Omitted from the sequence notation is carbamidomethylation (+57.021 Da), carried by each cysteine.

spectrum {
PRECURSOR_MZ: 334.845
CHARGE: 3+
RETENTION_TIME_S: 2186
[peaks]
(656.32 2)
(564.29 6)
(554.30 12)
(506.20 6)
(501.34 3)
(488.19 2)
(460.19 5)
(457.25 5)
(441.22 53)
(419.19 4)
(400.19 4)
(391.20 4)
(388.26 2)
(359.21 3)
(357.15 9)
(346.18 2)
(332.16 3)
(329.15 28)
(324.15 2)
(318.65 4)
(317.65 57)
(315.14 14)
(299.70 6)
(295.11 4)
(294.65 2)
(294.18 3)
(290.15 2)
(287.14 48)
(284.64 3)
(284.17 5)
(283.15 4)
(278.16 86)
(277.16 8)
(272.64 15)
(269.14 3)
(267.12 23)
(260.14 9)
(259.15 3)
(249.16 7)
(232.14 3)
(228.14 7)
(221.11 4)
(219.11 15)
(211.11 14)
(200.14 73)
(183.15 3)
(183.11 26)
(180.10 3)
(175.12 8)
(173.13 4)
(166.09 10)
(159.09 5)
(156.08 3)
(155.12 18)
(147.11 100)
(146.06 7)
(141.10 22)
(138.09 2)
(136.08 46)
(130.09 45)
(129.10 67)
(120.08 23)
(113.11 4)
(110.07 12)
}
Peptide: AKFDAWHK
Estimated confidence: strong, 85%
Modified residues: none | Molecular formula: C48H67N13O11 | Calculated monoisotopic mass: 1001.5083 Da | Share of listed intensity explained: 37% | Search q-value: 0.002 | Source protein: Acyl-CoA-binding protein (692574, Q9NBL5) | Residues: 56-63 | Organism: Bombyx mori
Explained peaks: y1 147.11, y2 284.17, y5 656.32, b2 200.14, y1-H2O 129.10, y1-NH3 130.09, y7-H2O++ 457.25, b2-NH3 183.11, imm. H 110.07, imm. F 120.08, imm. W 159.09

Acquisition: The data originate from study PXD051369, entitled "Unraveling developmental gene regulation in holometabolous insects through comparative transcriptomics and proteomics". Species: Bombyx mori. Digested with trypsin. Acquired on Orbitrap Exploris 480 with HCD.